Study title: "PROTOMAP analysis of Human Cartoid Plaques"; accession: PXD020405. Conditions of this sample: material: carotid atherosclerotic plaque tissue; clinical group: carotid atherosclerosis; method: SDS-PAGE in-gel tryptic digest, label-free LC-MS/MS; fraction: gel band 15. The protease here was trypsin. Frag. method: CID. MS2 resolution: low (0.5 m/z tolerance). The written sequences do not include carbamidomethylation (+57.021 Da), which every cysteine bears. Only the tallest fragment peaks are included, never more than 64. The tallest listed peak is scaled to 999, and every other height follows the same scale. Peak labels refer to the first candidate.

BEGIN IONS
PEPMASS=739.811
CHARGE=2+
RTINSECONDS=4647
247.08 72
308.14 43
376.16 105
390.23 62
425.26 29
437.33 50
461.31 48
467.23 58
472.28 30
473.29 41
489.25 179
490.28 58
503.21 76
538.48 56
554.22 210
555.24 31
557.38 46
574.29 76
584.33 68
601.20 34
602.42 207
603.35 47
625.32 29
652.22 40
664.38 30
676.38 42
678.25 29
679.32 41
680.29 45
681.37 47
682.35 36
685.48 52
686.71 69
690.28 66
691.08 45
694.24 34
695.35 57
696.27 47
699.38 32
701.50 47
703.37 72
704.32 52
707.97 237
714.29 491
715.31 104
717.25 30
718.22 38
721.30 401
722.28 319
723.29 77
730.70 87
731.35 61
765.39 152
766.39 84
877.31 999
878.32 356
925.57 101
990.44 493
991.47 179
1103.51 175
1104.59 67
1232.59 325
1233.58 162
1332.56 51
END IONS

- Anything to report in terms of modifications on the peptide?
  Reportable modification: yes; oxidation on M2.

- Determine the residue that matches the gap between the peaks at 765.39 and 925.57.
  They sit 160.18 apart, and that matches cysteine (C) with carbamidomethylation (residue mass 160.03).

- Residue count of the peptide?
  Number of residues: 11.

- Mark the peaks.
  467.23 (y3), 554.22 (y4), 714.29 (y5), 877.31 (y6), 990.44 (y7), 1103.51 (y8), 1232.59 (y9), 690.28 (y10^2), 247.08 (b2), 376.16 (b3), 489.25 (b4), 602.42 (b5), 765.39 (b6), 925.57 (b7), 1332.56 (b10), 472.28 (b4-NH3), 584.33 (b5-H2O), 461.31 (a4), 730.70 (parent-H2O^2), 490.28 (b4 isotope), 555.24 (y4 isotope), 603.35 (b5 isotope), 715.31 (y5 isotope), 766.39 (b6 isotope), 878.32 (y6 isotope), 991.47 (y7 isotope), 1104.59 (y8 isotope), 1233.58 (y9 isotope)

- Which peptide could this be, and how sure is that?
  - VM[+15.9949]ELLYCSCCK (0.99)

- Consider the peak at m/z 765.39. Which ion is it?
  The ion at m/z 765.39 is b6, corresponding to the first 6 residues (VMELLY), charge 1+.

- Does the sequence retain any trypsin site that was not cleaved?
  No.

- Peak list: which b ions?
  b2, b3, b4, b5, b6, b7 and b10.

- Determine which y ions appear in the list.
  y3, y4, y5, y6, y7, y8, y9 and y10.